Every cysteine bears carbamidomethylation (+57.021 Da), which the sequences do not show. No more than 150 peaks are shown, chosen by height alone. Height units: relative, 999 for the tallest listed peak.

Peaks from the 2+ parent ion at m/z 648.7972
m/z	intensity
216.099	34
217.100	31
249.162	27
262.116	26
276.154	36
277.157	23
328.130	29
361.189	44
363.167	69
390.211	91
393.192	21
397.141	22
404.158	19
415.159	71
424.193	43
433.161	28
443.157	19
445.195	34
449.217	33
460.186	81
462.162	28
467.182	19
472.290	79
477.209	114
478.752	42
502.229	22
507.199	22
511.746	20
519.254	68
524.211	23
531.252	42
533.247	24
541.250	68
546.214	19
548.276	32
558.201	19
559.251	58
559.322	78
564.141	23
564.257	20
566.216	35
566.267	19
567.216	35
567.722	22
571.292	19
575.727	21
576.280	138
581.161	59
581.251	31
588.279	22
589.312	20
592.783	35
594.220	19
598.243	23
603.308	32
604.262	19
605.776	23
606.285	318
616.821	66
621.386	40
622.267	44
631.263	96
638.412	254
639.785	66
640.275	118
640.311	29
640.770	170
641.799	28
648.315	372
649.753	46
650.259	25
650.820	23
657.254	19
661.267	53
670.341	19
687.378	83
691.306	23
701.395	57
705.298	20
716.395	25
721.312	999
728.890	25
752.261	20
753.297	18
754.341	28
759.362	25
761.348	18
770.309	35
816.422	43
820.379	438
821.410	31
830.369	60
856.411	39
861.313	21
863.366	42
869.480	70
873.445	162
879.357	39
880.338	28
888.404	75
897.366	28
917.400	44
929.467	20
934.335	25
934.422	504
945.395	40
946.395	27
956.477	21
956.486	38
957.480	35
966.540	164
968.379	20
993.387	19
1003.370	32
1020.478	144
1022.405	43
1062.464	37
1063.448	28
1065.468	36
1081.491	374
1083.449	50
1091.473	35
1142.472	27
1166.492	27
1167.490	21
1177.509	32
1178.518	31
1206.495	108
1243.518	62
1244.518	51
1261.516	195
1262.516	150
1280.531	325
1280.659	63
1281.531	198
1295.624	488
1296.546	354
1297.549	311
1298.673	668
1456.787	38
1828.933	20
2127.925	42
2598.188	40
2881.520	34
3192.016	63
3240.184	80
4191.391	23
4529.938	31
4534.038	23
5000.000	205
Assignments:
m/z 519.254: y5
m/z 606.285: y6
m/z 721.312: y7
m/z 820.379: y8
m/z 934.422: y9
m/z 1081.491: y10
m/z 541.250: y10²⁺
m/z 216.099: b2
m/z 363.167: b3
m/z 477.209: b4
m/z 576.280: b5
m/z 691.306: b6
m/z 502.229: y5-NH3
m/z 588.279: y6-H2O
m/z 917.400: y9-NH3
m/z 460.186: b4-NH3
m/z 559.251: b5-NH3
m/z 449.217: a4
m/z 639.785: precursor-H2O²⁺
m/z 640.275: precursor-NH3²⁺
m/z 361.189: int(FNV)
Matches:
  TNFNVDSDTAGR (confidence 99%)
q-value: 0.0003

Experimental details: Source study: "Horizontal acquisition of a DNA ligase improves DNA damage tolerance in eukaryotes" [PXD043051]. The sample under study is from Adineta vaga. Proteolytic enzyme: trypsin. The measurements were made on timsTOF Pro.